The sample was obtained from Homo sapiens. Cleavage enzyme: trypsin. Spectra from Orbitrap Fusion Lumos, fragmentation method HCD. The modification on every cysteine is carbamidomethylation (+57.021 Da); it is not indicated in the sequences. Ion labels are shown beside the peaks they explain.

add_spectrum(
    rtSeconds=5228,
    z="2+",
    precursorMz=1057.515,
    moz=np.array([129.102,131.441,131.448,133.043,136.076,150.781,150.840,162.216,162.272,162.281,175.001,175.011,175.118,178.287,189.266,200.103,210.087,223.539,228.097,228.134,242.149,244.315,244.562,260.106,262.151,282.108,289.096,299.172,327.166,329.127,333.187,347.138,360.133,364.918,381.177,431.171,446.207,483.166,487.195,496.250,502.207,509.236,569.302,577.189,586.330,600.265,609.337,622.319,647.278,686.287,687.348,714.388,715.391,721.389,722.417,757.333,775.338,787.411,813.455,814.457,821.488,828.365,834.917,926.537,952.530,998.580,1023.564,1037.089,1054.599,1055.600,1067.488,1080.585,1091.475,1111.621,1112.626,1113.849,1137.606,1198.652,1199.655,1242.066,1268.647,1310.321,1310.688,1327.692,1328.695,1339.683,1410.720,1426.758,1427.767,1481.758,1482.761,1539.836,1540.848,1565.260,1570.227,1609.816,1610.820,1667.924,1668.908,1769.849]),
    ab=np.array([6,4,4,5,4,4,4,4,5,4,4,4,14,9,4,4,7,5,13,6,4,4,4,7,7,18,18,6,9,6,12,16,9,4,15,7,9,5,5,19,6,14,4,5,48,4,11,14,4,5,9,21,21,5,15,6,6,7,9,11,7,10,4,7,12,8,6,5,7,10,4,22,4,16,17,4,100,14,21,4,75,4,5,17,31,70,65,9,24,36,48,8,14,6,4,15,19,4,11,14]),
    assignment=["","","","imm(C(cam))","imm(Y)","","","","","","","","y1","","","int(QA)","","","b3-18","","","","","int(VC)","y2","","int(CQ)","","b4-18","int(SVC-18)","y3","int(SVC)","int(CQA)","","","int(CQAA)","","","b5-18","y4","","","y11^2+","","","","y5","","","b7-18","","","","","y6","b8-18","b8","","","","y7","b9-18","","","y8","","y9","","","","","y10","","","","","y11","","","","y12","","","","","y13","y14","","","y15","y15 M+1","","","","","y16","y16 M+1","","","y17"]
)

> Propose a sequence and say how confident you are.
GTSVCQAAAMGGAMVLLYASR (prob. 99%)

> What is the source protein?
Integral membrane protein GPR137 (GPR137, Q96N19), residues 212 to 232.

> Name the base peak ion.
The signal at m/z 1137.606 is annotated y11: the last 11 residues (GGAMVLLYASR), charge 1+.

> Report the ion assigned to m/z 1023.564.
Ion: y9. m/z: 1023.564. Corresponds to the last 9 residues (AMVLLYASR), charge 1+.

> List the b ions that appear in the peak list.
b8.